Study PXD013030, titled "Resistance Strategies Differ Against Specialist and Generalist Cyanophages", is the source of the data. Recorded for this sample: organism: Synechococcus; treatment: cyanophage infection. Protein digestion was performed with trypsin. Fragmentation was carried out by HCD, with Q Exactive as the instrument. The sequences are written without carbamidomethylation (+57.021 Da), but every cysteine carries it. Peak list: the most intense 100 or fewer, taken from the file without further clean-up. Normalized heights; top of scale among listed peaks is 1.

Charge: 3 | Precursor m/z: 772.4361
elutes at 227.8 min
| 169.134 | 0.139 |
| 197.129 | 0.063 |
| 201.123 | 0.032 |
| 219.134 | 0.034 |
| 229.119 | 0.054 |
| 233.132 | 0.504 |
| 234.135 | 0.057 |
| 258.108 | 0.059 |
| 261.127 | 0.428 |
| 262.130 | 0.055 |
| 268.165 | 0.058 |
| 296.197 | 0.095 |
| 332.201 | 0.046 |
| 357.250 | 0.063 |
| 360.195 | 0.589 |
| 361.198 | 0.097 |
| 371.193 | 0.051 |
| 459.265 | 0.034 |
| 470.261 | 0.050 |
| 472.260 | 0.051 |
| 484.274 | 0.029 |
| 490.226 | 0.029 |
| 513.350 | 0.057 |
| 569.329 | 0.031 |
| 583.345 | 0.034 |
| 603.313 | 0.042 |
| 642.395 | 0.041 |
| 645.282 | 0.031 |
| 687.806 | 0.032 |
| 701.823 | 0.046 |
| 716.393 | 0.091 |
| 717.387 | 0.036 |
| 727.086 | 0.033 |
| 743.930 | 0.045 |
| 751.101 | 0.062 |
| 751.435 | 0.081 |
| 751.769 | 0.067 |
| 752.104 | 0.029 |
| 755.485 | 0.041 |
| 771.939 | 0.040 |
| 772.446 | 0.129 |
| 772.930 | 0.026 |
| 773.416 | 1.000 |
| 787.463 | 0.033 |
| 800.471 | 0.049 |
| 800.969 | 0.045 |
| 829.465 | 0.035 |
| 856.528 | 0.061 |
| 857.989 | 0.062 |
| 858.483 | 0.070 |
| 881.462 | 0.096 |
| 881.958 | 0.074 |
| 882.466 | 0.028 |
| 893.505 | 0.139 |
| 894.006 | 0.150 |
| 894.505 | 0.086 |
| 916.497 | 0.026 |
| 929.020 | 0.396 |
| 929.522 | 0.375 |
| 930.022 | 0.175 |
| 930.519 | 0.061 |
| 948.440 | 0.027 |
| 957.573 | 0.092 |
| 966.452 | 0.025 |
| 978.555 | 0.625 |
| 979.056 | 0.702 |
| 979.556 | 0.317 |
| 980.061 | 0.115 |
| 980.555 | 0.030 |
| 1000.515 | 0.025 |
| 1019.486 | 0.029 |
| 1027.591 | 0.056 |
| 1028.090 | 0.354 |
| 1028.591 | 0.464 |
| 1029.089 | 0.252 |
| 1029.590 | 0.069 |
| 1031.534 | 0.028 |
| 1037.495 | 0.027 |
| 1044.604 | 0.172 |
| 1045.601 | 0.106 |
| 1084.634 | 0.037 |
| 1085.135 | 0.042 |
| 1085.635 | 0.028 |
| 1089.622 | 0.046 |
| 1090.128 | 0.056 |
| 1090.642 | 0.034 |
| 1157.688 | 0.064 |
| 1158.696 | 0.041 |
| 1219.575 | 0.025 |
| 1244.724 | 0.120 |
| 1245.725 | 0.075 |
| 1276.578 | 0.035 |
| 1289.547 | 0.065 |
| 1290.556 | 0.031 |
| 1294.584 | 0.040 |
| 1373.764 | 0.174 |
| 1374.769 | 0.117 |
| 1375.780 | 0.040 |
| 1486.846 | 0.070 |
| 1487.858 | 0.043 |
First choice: M(+15.99)LVVAADLIESLSTTLERPLK
Match probability: 99%
Modifications: oxidation on M1 | Formula: C102H179N25O33S | Matched intensity: 75% | Cleavages seen: 18 of 20 | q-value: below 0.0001
Labelled peaks:
| m/z | ion |
|---|---|
| 357.250 | y3 |
| 513.350 | y4 |
| 642.395 | y5 |
| 755.485 | y6 |
| 856.528 | y7 |
| 957.573 | y8 |
| 1044.604 | y9 |
| 1157.688 | y10 |
| 1244.724 | y11 |
| 1373.764 | y12 |
| 1486.846 | y13 |
| 743.930 | y13++ |
| 800.471 | y14++ |
| 857.989 | y15++ |
| 893.505 | y16++ |
| 929.020 | y17++ |
| 978.555 | y18++ |
| 1028.090 | y19++ |
| 1084.634 | y20++ |
| 261.127 | b2 |
| 360.195 | b3 |
| 459.265 | b4 |
| 1027.591 | y9-NH3 |
| 197.129 | b2-CH4SO |
| 296.197 | b3-CH4SO |
| 233.132 | a2 |
| 332.201 | a3 |
| 751.101 | precursor-CH4SO+++ |
| 201.123 | internal SL |
| 229.119 | internal DL |
| 258.108 | internal AAD |
| 371.193 | internal AADL |
| 234.135 | a2 isotope |
| 262.130 | b2 isotope |
| 361.198 | b3 isotope |
| 751.435 | precursor-CH4SO+++ isotope |
| 751.769 | precursor-CH4SO+++ 2nd isotope |
| 752.104 | precursor-CH4SO+++ 3rd isotope |
| 800.969 | y14++ isotope |
| 858.483 | y15++ isotope |
| 894.006 | y16++ isotope |
| 894.505 | y16++ 2nd isotope |
| 929.522 | y17++ isotope |
| 930.022 | y17++ 2nd isotope |
| 930.519 | y17++ 3rd isotope |
| 979.056 | y18++ isotope |
| 979.556 | y18++ 2nd isotope |
| 980.061 | y18++ 3rd isotope |
| 1028.591 | y19++ isotope |
| 1029.089 | y19++ 2nd isotope |
| 1029.590 | y19++ 3rd isotope |
| 1045.601 | y9 isotope |
| 1085.135 | y20++ isotope |
| 1085.635 | y20++ 2nd isotope |
| 1158.696 | y10 isotope |
| 1245.725 | y11 isotope |
| 1374.769 | y12 isotope |
| 1375.780 | y12 2nd isotope |
| 1487.858 | y13 isotope |